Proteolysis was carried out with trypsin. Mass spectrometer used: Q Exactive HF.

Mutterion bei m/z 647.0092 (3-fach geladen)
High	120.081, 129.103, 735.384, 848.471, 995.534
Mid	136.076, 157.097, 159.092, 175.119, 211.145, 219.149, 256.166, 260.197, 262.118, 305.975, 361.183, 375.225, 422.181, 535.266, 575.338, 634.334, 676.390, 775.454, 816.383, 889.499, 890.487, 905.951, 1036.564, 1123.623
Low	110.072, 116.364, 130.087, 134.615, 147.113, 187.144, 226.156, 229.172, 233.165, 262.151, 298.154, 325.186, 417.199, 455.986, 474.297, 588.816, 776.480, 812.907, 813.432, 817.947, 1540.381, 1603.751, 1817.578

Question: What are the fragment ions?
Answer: 120.081: Imm-F, 159.092: Imm-W, 175.119: y(1), 262.151: y(2), 298.154: b(2)-NH3, 422.181: y(3), 535.266: y(4), 634.334: y(5), 735.384: y(6), 812.907: y(14)^2, 816.383: b(7), 848.471: y(7), 905.951: y(15)^2, 995.534: y(8), 1123.623: y(9)

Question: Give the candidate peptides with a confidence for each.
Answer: KWGTDEVKFLTVLC[Carbamidomethyl]SR (99%)
Likely also present: GVVFNVTTVDLK [z=2] - 147.113: y(1), 157.097: b(2), 256.166: b(3), 260.197: y(2), 375.225: y(3), 575.338: y(5), 676.390: y(6), 775.454: y(7), 889.499: y(8), 1036.564: y(9)